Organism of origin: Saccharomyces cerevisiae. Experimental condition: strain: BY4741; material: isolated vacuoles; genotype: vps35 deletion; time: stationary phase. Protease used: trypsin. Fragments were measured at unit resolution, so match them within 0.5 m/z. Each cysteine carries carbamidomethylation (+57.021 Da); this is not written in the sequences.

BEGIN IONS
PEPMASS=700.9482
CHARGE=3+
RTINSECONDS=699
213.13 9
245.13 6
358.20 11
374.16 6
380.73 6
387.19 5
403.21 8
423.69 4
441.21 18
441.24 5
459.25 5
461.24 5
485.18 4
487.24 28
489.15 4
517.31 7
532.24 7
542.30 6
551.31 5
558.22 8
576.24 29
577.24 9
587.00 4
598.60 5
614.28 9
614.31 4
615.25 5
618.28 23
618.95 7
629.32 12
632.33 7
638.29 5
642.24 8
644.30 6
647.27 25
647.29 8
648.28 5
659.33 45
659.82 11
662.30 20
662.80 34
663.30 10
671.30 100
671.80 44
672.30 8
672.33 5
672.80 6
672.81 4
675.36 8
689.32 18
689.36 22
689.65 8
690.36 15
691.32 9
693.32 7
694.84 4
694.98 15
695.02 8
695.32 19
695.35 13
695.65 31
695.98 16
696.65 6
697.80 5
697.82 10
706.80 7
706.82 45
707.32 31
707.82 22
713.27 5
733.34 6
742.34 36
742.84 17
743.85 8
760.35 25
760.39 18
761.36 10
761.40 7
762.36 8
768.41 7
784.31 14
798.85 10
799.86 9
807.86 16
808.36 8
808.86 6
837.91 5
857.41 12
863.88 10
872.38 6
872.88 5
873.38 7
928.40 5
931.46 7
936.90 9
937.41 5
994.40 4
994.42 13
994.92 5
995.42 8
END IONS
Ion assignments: no ion series assigned
Assignment: unknown
Measured neutral mass: 2099.823 Da